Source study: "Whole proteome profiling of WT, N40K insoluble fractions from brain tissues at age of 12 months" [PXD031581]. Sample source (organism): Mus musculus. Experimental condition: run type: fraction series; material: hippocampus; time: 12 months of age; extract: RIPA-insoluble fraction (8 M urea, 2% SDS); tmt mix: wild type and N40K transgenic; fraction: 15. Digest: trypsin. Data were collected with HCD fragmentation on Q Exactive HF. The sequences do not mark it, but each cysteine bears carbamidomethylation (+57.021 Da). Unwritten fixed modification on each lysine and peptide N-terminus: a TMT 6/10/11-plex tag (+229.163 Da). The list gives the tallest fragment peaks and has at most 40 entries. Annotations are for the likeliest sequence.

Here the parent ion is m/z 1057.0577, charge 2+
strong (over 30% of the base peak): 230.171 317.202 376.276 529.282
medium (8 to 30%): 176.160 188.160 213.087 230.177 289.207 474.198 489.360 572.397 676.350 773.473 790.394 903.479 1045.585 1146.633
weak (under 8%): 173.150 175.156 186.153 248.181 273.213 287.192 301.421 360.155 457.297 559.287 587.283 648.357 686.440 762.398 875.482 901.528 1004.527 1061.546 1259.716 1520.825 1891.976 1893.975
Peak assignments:
376.276  y1
489.360  y2
317.202  b1
529.282  b3
676.350  b4
790.394  b5
903.479  b6
1004.527  b7
1061.546  b8
572.397  y3-CH4SO
686.440  y4-CH4SO
773.473  y5-CH4SO
901.528  y6-CH4SO
1045.585  y8-CH4SO
1146.633  y9-CH4SO
1259.716  y10-CH4SO
1520.825  y12-CH4SO
289.207  a1
648.357  a4
762.398  a5
875.482  a6
213.087  internal PD
360.155  internal PDF
474.198  internal PDFN
587.283  internal PDFNL
230.171  cleaved tag
Proposed peptide: SPDFNLTGSQSNM(ox)LK
Certainty: 99%
Elemental formula: C85[13C]8H151N21[15N]2O30S
Calculated monoisotopic mass: 2112.0927 Da
Organism: Mus musculus
Observed mass: 2112.101 Da
Order not fixed by the main ion series: P2-D3, S9-M13